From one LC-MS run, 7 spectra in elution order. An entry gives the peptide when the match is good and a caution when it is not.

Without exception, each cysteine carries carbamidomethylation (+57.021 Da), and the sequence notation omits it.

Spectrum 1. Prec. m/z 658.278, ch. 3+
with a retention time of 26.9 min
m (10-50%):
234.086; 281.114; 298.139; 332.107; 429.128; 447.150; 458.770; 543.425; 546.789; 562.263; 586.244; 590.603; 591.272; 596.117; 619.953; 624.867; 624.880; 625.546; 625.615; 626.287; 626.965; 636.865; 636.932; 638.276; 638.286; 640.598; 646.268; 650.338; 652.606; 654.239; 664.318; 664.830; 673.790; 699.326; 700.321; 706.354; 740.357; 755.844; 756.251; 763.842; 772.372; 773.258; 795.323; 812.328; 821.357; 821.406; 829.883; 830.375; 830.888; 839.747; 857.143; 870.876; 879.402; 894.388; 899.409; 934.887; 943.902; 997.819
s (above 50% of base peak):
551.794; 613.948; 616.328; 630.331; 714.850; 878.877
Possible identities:
  SEDDES[Phospho]GAGELTREELR	highly likely
Modifications: phosphorylation on S6
Intensity explained: 31%
Observed mass: 1971.812 Da
Fragment ions: 458.770 is y7²⁺; 551.794 is y9²⁺; 699.326 is y12²⁺; 763.842 is y13²⁺; 821.357 is y14²⁺; 878.877 is y15²⁺; 332.107 is b3; 650.338 is y12-H3PO4²⁺; 714.850 is y13-H3PO4²⁺; 772.372 is y14-H3PO4²⁺; 829.883 is y15-H3PO4²⁺; 934.887 is y16-NH3²⁺; 429.128 is b4-H2O; 773.258 is b8-H3PO4; 625.615 is p-H3PO4³⁺; 652.606 is p-NH3³⁺

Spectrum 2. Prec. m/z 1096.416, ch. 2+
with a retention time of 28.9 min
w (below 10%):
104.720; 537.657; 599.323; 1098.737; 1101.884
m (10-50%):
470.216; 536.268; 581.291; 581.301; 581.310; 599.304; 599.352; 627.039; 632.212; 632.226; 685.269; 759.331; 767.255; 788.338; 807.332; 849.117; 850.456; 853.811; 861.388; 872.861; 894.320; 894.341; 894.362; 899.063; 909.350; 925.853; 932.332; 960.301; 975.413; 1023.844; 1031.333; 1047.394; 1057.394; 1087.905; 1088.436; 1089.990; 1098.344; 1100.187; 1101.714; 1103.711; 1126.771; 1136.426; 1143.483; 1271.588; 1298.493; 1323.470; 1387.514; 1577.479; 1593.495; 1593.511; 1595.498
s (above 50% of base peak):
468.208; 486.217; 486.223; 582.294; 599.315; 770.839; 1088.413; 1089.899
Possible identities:
  EDQLLCTDCYSNEY[Phospho]SSK	about even
  EDQLLCTDCYSNEYS[Phospho]SK	less likely
  EDQLLCTDCYSNEYSS[Phospho]K	less likely
Localization is not certain.
Observed mass: 2190.817 Da
Fragment ions (first sequence): 894.320 is y7; 1057.394 is y8; 1593.511 is y12; 853.811 is y13²⁺; 486.217 is b4; 599.304 is b5; 759.331 is b6; 975.413 is b8; 1298.493 is b10; 468.208 is b4-H2O; 581.291 is b5-H2O; 1087.905 is p-NH3²⁺; 1088.413 is p-NH3²⁺ isotope

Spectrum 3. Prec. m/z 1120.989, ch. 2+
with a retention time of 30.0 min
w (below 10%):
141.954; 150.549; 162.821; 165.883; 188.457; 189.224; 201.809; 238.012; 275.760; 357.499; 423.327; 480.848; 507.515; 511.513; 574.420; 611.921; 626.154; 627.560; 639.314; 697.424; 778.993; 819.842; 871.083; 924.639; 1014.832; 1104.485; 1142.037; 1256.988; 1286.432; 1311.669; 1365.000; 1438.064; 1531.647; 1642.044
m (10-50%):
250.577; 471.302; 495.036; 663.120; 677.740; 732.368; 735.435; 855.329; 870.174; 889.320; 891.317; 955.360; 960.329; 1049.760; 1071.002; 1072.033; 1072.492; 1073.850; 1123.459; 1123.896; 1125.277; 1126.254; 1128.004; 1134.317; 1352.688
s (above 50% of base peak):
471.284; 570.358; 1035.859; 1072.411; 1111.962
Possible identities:
  KY[Phospho]EDICPSTHNMDVPNIK	about even
Observed mass: 2239.963 Da
Fragment ions: 471.284 is y4; 570.358 is y5; 1352.688 is y12; 889.320 is b6; 1111.962 is p-H2O²⁺

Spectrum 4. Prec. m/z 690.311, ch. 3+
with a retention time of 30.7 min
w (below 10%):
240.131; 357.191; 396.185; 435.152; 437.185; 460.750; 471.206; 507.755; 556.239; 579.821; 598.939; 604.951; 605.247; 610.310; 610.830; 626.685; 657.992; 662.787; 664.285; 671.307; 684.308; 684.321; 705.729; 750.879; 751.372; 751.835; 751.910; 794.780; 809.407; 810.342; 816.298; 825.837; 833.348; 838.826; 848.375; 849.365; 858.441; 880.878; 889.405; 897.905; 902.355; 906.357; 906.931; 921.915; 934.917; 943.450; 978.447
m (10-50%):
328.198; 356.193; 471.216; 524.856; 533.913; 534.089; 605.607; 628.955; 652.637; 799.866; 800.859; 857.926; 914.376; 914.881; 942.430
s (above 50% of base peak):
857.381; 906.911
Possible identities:
  GGAAVDPDSGLEHS[Phospho]AHVLEK	less likely
  GGAAVDPDS[Phospho]GLEHSAHVLEK	less likely
Localization is not certain.
Observed mass: 2067.911 Da
Fragment ions (first sequence): 799.866 is y14²⁺; 857.381 is y15²⁺; 906.911 is y16²⁺; 942.430 is y17²⁺; 671.307 is y19³⁺; 356.193 is b5; 471.216 is b6; 750.879 is y14-H3PO4²⁺; 848.375 is y15-H2O²⁺; 857.926 is y16-H3PO4²⁺; 897.905 is y16-H2O²⁺; 328.198 is a5; 684.308 is p-H2O³⁺

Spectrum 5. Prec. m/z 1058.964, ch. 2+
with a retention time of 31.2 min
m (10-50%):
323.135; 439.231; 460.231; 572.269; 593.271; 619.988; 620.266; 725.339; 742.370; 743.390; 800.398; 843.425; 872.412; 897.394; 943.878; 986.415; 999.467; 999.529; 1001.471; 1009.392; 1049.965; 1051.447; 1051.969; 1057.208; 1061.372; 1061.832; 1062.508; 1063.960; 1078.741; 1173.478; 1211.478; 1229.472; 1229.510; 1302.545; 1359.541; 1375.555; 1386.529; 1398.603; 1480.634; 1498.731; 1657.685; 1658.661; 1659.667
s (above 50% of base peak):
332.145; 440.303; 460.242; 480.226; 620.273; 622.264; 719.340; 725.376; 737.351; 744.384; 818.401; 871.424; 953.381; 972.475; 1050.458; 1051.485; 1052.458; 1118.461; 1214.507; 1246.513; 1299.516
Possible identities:
  ANATVDGLEQGY[Phospho]VVCPSEK	highly likely
Modifications: phosphorylation on Y12
Intensity explained: 38%
Observed mass: 2115.913 Da
Fragment ions: 460.242 is y4; 620.273 is y5; 719.340 is y6; 818.401 is y7; 1118.461 is y9; 1246.513 is y10; 1375.555 is y11; 572.269 is b6; 742.370 is b8; 871.424 is b9; 999.467 is b10; 1299.516 is b12; 1398.603 is b13; 1657.685 is b15; 800.398 is y7-H2O; 1229.472 is y10-NH3; 439.231 is b5-H2O; 725.339 is b8-NH3; 1480.634 is b14-NH3; 843.425 is a9; 1049.965 is p-H2O²⁺; 1050.458 is p-NH3²⁺

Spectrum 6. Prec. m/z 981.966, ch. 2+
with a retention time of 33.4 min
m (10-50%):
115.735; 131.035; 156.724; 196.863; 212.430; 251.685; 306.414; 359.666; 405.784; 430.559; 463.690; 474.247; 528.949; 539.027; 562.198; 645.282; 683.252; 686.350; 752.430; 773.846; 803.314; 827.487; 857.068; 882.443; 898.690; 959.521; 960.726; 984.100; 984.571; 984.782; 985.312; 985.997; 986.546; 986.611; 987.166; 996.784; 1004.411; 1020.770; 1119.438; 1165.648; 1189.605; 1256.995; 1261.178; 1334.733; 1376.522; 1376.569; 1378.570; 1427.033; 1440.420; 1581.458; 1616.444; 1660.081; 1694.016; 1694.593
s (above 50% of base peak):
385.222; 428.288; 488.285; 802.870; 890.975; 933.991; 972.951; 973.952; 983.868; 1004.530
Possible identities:
  IFVGGIKEDTEEY[Phospho]NLR	highly likely
Modifications: phosphorylation on Y13
Intensity explained: 21%
Observed mass: 1961.917 Da
Fragment ions: 645.282 is y4; 1004.411 is y7; 1119.438 is y8; 1376.569 is y10; 773.846 is y12²⁺; 959.521 is b9; 1189.605 is b11; 385.222 is y3-NH3; 972.951 is p-H2O²⁺

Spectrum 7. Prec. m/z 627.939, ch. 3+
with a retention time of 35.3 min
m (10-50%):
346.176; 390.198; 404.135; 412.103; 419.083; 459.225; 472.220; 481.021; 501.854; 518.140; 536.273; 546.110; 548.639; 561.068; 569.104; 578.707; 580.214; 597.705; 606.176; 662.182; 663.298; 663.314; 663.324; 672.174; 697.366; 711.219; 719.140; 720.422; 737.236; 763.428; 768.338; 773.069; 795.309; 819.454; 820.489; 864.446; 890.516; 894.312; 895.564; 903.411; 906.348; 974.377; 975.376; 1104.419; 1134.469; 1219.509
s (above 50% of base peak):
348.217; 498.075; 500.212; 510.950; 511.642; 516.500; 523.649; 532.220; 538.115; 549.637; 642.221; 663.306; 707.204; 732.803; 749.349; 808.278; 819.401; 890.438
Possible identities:
  SVVDYNAY[Phospho]AGVWSQDK	highly likely
Modifications: phosphorylation on Y8
Intensity explained: 17%
Observed mass: 1880.795 Da
Fragment ions: 390.198 is y3; 663.306 is y5; 819.401 is y7; 890.438 is y8; 749.349 is b7; 1219.509 is b11; 459.225 is y4-H2O; 732.803 is y12-NH3²⁺

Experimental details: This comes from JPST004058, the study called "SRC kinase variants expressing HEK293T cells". Sample from Homo sapiens. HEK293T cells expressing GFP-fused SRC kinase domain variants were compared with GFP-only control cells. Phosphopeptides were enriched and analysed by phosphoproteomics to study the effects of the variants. Recorded for this sample: strain: HEK293T; material: cell lysate; extract: TiO2 phosphopeptide enrichment. Protease: trypsin.